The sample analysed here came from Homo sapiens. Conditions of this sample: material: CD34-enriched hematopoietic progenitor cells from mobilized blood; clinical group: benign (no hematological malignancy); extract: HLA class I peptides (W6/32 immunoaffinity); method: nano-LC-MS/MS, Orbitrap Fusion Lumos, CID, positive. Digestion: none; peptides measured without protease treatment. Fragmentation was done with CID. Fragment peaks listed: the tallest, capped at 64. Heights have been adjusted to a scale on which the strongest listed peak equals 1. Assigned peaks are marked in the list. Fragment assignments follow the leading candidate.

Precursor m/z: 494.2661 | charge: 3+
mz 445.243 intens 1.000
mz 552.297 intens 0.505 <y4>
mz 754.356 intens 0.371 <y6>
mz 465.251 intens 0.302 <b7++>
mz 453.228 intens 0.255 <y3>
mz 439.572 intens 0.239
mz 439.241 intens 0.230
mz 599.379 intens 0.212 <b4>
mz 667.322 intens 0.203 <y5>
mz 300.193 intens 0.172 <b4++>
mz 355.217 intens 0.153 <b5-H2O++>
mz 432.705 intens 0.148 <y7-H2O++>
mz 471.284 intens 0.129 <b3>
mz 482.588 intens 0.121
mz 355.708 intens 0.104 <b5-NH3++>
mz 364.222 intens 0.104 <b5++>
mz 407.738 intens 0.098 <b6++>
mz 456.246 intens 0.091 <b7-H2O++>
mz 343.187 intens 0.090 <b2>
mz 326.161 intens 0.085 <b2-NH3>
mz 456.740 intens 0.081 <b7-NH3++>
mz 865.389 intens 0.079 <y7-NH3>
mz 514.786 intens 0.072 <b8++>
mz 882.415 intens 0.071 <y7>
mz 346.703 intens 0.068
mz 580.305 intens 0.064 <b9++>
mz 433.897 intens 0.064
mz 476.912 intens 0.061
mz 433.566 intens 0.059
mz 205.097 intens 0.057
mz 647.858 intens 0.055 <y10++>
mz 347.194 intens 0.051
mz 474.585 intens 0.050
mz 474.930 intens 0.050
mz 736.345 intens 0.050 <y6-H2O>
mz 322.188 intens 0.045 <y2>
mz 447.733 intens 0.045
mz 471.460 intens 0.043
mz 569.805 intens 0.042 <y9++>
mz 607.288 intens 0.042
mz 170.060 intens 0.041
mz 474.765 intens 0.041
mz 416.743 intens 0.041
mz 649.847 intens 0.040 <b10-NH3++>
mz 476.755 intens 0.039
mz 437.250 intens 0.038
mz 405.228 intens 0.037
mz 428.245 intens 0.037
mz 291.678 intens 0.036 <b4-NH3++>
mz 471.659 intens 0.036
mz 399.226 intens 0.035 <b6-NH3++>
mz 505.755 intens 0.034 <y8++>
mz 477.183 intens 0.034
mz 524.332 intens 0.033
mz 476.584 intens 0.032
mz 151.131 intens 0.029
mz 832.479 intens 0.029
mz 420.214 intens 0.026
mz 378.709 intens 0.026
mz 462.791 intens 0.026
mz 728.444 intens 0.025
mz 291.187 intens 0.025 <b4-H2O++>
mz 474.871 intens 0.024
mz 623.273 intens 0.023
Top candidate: WRKKQSDVMRF [near certain, 99%]
Chemical formula: C66H105N21O16S | Calculated monoisotopic mass: 1479.7769 Da | Error: -0.3 ppm | Intensity explained: 57% | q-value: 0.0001 | Neutral mass: 1479.776 Da | Residues the ladder does not order: R10-F11